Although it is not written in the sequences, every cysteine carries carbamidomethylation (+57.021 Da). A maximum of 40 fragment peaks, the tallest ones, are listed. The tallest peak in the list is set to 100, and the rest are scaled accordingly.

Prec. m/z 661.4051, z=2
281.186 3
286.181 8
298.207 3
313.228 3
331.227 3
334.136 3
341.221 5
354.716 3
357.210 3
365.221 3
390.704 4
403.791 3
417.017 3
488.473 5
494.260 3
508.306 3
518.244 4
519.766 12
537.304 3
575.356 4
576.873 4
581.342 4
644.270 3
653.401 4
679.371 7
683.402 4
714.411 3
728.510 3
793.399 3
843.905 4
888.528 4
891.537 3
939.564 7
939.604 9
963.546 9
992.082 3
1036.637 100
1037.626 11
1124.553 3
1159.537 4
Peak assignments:
y9	939.604
y10	1036.637
y11^2	575.356
b3	286.181
b4-H2O	365.221
Sequence: ATLPPDLLAVLAK - 0.80

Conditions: Organism of origin: Caulobacter vibrioides NA1000. Sample details: strain: NA1000; medium: PYE. Protein digestion was performed with trypsin. Instrument for these spectra: timsTOF Pro.